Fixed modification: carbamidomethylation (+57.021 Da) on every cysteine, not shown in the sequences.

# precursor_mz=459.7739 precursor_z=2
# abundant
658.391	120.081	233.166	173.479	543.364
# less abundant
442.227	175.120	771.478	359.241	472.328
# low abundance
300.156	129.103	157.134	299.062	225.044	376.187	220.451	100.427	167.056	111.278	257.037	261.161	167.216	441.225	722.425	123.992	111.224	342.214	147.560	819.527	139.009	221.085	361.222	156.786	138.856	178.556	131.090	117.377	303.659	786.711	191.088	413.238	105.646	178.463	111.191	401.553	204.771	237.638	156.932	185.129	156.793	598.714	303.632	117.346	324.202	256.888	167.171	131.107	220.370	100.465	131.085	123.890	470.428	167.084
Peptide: FLDAILAR - 0.99
Modified residues: none | Elemental formula: C43H71N11O11 | Precursor mass error: -0.2 ppm | Cleavages seen: 6 of 7 | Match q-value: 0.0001 | Protein match: Ribosomal RNA small subunit methyltransferase H (rsmH, P62470) | Residues: 236-243 | Protein's organism: Nitratidesulfovibrio vulgaris | Neutral mass: 917.533 Da
Assigned peaks: y1 +R at 175.12, y3 +LA at 359.24, y4 +I at 472.33, y5 +A at 543.36, y6 +D at 658.39, y7 +L at 771.48, b2 +FL at 261.16, b3 +D at 376.19, y3-NH3 at 342.21, a2 at 233.17, int AI-CO at 157.13, int AI at 185.13, int LDA at 300.16, imm F at 120.08

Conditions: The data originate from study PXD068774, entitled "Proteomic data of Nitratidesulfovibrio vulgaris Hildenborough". Sample source (organism): Nitratidesulfovibrio vulgaris str. Hildenborough. Sample conditions: strain: Hildenborough DSM 644; material: whole cell pellet; treatment: no sulfamethoxazole; dose: 0 µM; medium: hydrogen, acetate, sulfate; time: day 31, late stationary phase; extract: tryptic digest of crude extract. Digestion was done with trypsin. Acquired on Orbitrap Fusion with HCD.